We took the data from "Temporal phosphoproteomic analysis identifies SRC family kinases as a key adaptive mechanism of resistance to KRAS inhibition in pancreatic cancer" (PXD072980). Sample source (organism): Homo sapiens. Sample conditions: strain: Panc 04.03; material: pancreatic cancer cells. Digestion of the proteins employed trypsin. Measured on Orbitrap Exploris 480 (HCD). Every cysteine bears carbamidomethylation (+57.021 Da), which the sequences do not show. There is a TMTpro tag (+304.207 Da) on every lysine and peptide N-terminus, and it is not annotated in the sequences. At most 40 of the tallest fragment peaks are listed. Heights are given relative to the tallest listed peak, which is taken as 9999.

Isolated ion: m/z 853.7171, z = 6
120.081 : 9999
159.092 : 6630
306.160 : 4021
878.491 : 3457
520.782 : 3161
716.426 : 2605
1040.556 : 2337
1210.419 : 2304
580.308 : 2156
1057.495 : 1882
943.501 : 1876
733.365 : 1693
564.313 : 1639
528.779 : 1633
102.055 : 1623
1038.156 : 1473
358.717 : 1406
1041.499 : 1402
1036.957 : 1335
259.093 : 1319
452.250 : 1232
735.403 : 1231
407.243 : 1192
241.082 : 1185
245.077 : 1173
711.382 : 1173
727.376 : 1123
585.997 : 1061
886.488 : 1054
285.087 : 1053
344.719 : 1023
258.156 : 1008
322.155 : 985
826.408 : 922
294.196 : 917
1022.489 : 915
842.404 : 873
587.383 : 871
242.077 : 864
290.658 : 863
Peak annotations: 102.055 imm E | 120.081 imm F | 159.092 imm W | 241.082 internal EE-H2O | 245.077 internal DE | 259.093 internal EE | 306.160 y2 | 452.250 b1 | 520.782 y10 2+ | 580.308 b3 | 585.997 y14 3+ | 587.383 internal PGK | 711.382 y17 3+ | 716.426 internal PGKE | 727.376 b4 | 733.365 y7 | 842.404 b5 | 878.491 y14 2+ | 943.501 y9 | 1038.156 y24 3+ | 1040.556 y10 | 1057.495 b8
Proposed sequence: M[Oxidation]AGFDGSAWDEEEEEPPDHQYY[Phospho]NDFPGKEPPLGGVVDMR selected as M+2 0.45; M[Oxidation]AGFDGSAWDEEEEEPPDHQY[Phospho]YNDFPGKEPPLGGVVDMR selected as M+2 0.45
Localization is not certain.
Protein: SHC-transforming protein 1 (SHC1, P29353) | Location: 329-367 | Measured neutral mass: 5116.259 Da (M+2 peak)